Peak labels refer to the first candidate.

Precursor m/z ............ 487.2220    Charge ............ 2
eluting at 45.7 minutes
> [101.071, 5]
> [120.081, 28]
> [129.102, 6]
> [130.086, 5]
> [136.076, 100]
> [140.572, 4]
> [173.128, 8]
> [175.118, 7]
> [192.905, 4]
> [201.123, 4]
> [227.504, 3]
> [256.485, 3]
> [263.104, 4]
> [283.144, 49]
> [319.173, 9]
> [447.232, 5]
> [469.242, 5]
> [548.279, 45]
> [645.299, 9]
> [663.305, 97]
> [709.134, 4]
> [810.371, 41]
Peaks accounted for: 175.118 y1 +R | 319.173 y3 +SG | 447.232 y4 +Q | 548.279 y5 +T | 663.305 y6 +D | 810.371 y7 +F | 645.299 y6-H2O | 283.144 a2 | 263.104 internal FD | 101.071 Imm-Q | 120.081 Imm-F | 136.076 Imm-Y
Proposed peptide: YFDTQSGR
Probability: 99%
Mods: none
Elemental formula: C42H60N12O15
Calculated monoisotopic mass: 972.4301 Da
Precursor error: -0.7 ppm
Share of listed intensity explained: 90%
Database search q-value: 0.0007
From protein: Peroxisomal acyl-coenzyme A thioester hydrolase 1 (TES1, P41903)
Position in protein: 319-326
Taxon: Saccharomyces cerevisiae
Precursor neutral mass: 972.429 Da
Residues the ladder does not order: S6-G7

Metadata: Biological source: Saccharomyces cerevisiae. The peptides come from proteins digested with trypsin. The instrument was Orbitrap Exploris 480.